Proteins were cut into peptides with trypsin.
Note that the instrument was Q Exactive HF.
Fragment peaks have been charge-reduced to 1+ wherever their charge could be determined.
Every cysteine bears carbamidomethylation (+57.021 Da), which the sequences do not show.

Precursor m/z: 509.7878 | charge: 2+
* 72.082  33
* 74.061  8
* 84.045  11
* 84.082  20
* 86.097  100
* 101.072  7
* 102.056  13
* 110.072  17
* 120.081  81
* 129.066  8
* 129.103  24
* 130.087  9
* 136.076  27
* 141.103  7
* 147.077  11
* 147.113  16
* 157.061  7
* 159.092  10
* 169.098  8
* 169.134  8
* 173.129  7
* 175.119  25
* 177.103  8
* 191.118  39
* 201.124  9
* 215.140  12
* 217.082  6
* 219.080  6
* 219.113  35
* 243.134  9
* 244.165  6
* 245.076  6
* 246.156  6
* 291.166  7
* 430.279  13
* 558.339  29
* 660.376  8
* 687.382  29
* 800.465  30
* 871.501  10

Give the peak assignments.
imm(E-18) 84.05 | imm(L/I) 86.10 | imm(Q) 101.07 | imm(E) 102.06 | imm(F) 120.08 | y1 175.12 | a2 191.12 | internal-LE-28 215.14 | b2 219.11 | internal-LE 243.13 | y2 246.16 | y4 430.28 | y5 558.34 | y6 687.38 | y7 800.47 | y8 871.50

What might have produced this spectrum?
- FALEQALAR (0.99)